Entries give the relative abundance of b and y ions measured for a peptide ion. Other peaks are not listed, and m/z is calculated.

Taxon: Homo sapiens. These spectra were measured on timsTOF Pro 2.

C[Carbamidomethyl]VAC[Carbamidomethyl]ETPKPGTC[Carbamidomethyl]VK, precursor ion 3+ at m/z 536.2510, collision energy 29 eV
260.106:34 b2+; 443.744:39 y8++; 507.260:32 y4+
558.790:30 y10++; 620.217:24 b5+; 638.805:42 y11++
661.334:26 y6+; 674.323:100 y12++; 721.264:36 b6+
723.858:31 y13++; 886.482:36 y8+; 946.412:7 b8+
987.529:7 y9+; 1116.572:12 y10+; 1201.534:8 b11+

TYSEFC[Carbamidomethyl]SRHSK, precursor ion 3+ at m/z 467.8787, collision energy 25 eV
265.118:44 b2+; 371.204:26 y3+; 461.222:56 y7++
525.743:75 y8++; 527.305:47 y4+; 569.259:100 y9++
614.337:24 y5+; 650.791:60 y10++; 774.368:10 y6+
921.436:41 y7+; 1050.479:29 y8+

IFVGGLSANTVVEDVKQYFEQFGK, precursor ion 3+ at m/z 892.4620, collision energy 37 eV
261.160:70 b2+; 360.228:72 b3+; 417.250:36 b4+
474.271:41 b5+; 479.261:36 y4+; 587.355:62 b6+
674.387:38 b7+; 755.372:34 y6+; 858.436:48 y14++
908.959:54 y15++; 918.436:51 y7+; 965.981:43 y16++
1001.499:30 y17++; 1045.016:100 y18++; 1046.494:5 y8+
1101.557:36 y19++; 1130.068:46 y20++; 1158.579:94 y21++
1163.092:74 b21++; 1208.113:62 y22++; 1281.647:33 y23++

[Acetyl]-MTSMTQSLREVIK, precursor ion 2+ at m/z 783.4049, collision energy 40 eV
260.197:11 y2+; 275.106:47 b2+; 362.138:39 b3+
488.308:46 y4+; 493.179:65 b4+; 594.226:39 b5+
644.409:44 y5+; 757.493:65 y6+; 844.525:41 y7+
972.584:43 y8+; 1073.631:100 y9+; 1204.672:38 y10+
1207.545:32 b10+; 1291.704:37 y11+; 1306.613:26 b11+
1419.697:13 b12+